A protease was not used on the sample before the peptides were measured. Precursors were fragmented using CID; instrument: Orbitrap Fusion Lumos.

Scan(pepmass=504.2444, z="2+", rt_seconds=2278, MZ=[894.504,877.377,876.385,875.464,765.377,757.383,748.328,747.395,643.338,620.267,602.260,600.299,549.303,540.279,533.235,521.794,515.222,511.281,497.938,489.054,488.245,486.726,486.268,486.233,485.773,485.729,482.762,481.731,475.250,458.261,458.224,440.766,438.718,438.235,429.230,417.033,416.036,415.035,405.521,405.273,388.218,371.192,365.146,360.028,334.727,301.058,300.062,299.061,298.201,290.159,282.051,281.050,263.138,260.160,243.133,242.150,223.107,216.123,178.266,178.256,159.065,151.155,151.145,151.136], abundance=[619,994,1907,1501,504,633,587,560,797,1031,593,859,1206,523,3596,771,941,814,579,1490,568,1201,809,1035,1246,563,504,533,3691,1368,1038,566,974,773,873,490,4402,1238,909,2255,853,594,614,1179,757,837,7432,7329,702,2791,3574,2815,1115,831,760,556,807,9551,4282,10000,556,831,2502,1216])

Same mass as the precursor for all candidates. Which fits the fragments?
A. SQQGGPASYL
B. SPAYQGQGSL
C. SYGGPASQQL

The answer is C. Matches (b and y ions) = 1 for A, 1 for B and 10 for C.

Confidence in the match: firm, 99%
Peak annotations: 260.160 = y(2); 388.218 = y(3); 475.250 = y(4); 643.338 = y(6); 757.383 = y(8); 365.146 = b(4); 533.235 = b(6); 620.267 = b(7); 748.328 = b(8); 876.385 = b(9); 242.150 = y(2)-H2O; 243.133 = y(2)-NH3; 371.192 = y(3)-NH3; 458.224 = y(4)-NH3; 515.222 = b(6)-H2O; 602.260 = b(7)-H2O; 223.107 = a(2)